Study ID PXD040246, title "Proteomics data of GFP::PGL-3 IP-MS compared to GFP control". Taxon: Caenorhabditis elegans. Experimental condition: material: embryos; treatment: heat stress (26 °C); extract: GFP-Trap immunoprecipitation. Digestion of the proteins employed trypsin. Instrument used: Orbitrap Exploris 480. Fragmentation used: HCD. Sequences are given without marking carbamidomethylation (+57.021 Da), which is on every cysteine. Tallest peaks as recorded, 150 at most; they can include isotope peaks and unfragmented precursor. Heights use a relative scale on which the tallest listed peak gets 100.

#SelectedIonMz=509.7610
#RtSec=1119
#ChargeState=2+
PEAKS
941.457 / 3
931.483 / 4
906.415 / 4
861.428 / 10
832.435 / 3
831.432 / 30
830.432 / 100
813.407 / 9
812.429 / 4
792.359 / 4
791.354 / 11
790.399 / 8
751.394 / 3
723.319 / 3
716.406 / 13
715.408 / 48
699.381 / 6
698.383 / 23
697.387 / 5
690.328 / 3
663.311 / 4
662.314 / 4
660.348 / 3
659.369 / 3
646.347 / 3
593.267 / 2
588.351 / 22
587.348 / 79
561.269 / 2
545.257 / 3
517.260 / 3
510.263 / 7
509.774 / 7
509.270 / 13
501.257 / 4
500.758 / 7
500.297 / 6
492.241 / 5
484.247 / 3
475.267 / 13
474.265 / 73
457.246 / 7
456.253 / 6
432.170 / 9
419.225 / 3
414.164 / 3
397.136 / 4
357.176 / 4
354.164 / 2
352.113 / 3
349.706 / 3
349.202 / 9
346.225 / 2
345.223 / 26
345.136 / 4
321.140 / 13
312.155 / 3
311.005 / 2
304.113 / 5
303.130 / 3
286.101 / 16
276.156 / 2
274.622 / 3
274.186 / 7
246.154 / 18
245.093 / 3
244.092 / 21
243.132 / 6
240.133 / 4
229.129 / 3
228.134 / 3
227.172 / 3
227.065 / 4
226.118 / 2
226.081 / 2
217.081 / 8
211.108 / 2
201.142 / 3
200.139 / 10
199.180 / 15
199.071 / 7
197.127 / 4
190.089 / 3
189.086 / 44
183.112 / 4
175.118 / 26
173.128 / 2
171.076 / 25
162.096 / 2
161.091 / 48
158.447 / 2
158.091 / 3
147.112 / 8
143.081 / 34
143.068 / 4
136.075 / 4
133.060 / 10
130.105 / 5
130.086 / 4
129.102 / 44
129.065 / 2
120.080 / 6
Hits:
- STDQLEVAR	99%
Modifications: none | Chemical formula: C41H71N13O17 | Calculated monoisotopic mass: 1017.5091 Da | Precursor error: -1.6 ppm | Cleavages seen: 8 of 8 | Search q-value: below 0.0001 | From protein: Probable adenylate kinase isoenzyme ZK673.2 (ZK673.2, Q09629) | Precursor neutral mass: 1017.507 Da | Residues the ladder does not order: none
Assignments:
y1	175.118
y2	246.154
y3	345.223
y4	474.265
y5	587.348
y6	715.408
y7	830.432
y8	931.483
b2	189.086
b3	304.113
b4	432.170
b5	545.257
y1-NH3	158.091
y2-NH3	229.129
y4-H2O	456.253
y6-NH3	698.383
y6-H2O^2+	349.202
y7-H2O	812.429
y7-NH3	813.407
b2-H2O	171.076
b3-H2O	286.101
b4-H2O	414.164
a2	161.091
a5	517.260
precursor-H2O^2+	500.758
TD-H2O internal	199.071
TD internal	217.081
LE internal	243.132
DQ internal	244.092
TDQ internal	345.136
DQL internal	357.176
a2 M+1	162.096
b2 M+1	190.089
DQ internal M+1	245.093
y3 M+1	346.225
y6-H2O^2+ M+1	349.706
y4 M+1	475.267
precursor-H2O^2+ M+1	501.257
y5 M+1	588.351
y6-NH3 M+1	699.381
y6 M+1	716.406
y7 M+1	831.432
y7 M+2	832.435